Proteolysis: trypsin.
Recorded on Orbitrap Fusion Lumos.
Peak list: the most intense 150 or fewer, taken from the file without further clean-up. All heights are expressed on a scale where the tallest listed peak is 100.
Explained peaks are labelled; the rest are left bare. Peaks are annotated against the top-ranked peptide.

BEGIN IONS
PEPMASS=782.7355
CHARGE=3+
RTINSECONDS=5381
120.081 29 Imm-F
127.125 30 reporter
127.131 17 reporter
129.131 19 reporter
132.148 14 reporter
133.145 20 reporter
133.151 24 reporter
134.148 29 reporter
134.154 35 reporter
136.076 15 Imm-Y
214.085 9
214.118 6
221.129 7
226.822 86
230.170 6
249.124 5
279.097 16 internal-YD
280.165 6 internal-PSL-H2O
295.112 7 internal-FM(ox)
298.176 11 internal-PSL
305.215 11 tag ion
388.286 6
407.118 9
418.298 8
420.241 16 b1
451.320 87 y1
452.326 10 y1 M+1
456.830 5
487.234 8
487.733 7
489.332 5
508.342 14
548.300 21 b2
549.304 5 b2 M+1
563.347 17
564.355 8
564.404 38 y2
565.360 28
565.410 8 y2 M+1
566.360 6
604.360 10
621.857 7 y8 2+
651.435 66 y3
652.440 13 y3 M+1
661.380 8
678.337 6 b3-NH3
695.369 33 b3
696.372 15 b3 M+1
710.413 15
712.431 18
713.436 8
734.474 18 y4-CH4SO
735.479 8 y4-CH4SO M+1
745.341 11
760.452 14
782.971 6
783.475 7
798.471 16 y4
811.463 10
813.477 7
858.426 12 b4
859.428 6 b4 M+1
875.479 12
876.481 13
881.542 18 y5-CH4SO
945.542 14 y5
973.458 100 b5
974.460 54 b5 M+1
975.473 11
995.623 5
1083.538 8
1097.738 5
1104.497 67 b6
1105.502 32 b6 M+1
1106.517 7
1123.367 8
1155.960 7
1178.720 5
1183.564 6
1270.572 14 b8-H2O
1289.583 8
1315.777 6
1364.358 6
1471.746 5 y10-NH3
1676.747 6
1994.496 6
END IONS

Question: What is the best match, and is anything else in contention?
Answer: (tmtpro)-DQFYDMPSLFM(ox)SLK(tmtpro)
Chance of being right: 0.99

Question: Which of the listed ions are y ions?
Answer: y1, y2, y3, y4, y5 and y8.